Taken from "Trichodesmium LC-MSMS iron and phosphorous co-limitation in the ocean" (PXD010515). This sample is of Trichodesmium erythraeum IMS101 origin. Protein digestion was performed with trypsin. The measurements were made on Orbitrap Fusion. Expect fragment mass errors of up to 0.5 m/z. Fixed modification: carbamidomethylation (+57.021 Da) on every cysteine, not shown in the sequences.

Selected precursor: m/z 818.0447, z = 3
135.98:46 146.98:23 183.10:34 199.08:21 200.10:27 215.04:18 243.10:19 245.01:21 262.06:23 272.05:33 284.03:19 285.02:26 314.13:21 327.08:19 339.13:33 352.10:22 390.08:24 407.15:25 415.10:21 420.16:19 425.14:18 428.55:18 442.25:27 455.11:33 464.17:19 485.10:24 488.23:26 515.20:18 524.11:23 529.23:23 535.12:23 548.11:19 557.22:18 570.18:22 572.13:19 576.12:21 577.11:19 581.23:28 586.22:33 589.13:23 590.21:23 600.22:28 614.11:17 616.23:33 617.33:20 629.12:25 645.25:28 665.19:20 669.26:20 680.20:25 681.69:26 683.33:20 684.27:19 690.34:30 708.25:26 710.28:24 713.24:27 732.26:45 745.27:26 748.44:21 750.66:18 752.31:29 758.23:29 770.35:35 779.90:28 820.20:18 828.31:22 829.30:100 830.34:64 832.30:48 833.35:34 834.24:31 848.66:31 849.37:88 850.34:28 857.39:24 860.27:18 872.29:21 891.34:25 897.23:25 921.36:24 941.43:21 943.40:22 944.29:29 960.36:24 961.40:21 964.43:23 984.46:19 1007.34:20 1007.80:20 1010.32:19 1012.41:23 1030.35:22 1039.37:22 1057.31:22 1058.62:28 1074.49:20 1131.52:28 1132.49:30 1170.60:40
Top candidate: TSNCIILDSSYFSDPESEFLK (0.90)
Modifications: only the fixed ones
Monoisotopic mass: 2451.1152 Da
Matched intensity: 12%
Bonds covered: 7 of 20
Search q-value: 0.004
Protein match: OpcA protein (Tery_0685, Q118F2)
Protein positions: 223-243
Neutral mass: 2451.112 Da
Residues the ladder does not order: T1-S2, N3-I5, I6-S13, E16-E18, F19-L20
Fragment assignments:
- 146.98: y1
- 407.15: y3
- 752.31: y6
- 849.37: y7
- 964.43: y8
- 1132.49: y19++
- 576.12: b5
- 135.98: immonium Y
- 850.34: y7 iso1